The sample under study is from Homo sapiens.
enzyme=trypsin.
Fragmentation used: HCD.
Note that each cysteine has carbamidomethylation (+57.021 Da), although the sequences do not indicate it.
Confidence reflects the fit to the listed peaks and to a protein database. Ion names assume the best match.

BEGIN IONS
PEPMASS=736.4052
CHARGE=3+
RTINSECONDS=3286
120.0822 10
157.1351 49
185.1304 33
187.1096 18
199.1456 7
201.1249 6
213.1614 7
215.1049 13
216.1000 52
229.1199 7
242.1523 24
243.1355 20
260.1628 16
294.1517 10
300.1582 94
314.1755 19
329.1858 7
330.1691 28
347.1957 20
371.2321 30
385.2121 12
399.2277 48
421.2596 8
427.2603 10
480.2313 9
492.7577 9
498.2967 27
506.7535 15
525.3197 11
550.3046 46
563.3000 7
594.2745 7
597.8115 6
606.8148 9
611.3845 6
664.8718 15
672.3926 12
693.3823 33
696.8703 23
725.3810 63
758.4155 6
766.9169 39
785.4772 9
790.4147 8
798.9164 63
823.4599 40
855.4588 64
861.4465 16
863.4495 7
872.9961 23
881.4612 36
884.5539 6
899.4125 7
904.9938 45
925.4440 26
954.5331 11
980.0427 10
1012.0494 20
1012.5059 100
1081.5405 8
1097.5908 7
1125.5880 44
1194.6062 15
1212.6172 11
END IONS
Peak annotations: 294.15 is y2 | 480.23 is y3 | 594.27 is y4 | 925.44 is y7 | 1081.54 is y8 | 696.87 is y11 2+ | 725.38 is y12 2+ | 798.92 is y13 2+ | 855.46 is y14 2+ | 904.99 is y15 2+ | 954.53 is y16 2+ | 1012.05 is y17 2+ | 185.13 is b2 | 300.16 is b3 | 399.23 is b4 | 498.30 is b5 | 611.38 is b6 | 861.45 is y7-CH4SO | 664.87 is y11-CH4SO 2+ | 693.38 is y12-CH4SO 2+ | 766.92 is y13-CH4SO 2+ | 823.46 is y14-CH4SO 2+ | 873.00 is y15-CH4SO 2+ | 980.04 is y17-CH4SO 2+ | 157.14 is a2 | 371.23 is a4 | 187.11 is int DV-CO | 199.15 is int VV | 201.12 is int LD-CO | 213.16 is int VL | 215.10 is int DV | 229.12 is int LD | 314.18 is int DVV | 427.26 is int LDVV | 120.08 is imm(F)
Possible identities: {"ALDVVLFGPLTRPPHNWM[Oxidation]K": "secure, 99%"}
Mods: oxidation on M18
Monoisotopic mass: 2206.1721 Da
Precursor mass error: +9.8 ppm
Matched intensity: 62%
Cleavages seen: 12 of 18
Organism: Homo sapiens
Observed mass: 2206.194 Da